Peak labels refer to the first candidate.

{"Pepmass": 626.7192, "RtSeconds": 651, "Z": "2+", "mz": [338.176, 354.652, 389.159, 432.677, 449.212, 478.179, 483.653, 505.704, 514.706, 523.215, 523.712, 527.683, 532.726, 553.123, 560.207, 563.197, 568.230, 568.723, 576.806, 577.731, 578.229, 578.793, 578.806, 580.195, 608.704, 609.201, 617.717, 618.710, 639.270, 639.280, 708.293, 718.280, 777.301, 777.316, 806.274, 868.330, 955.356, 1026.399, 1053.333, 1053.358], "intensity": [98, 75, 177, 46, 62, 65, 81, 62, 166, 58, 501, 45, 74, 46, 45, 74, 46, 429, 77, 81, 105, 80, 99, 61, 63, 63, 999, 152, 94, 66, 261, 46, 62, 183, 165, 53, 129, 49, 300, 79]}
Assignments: 338.176 = y2 +YR, 639.270 = y5 +GDE, 806.274 = y6 +S(ph), 483.653 = y7(2+) +C(cam), 1053.333 = y8 +S, 449.212 = y3-H2O, 708.293 = y6-H3PO4, 354.652 = y6-H3PO4(2+), 868.330 = y7-H3PO4, 955.356 = y8-H3PO4, 478.179 = y8-H3PO4(2+), 1026.399 = y9-H3PO4, 577.731 = parent-H3PO4(2+), 617.717 = parent-H2O(2+), 578.229 = parent-H3PO4(2+) 13C
Leading candidate: QASC(cam)S(ph)GDEYR
How sure: secure
Elemental formula: C45H70N15O23PS
Monoisotopic mass: 1251.4227 Da
Precursor error: +0.9 ppm
Cleavages seen: 5 of 9
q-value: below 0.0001
Species: Homo sapiens
Observed mass: 1251.424 Da

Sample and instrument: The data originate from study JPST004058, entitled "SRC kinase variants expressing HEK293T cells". Sample: Homo sapiens. Recorded for this sample: strain: HEK293T; material: cell lysate; extract: TiO2 phosphopeptide enrichment. Peptides were produced with trypsin as the protease.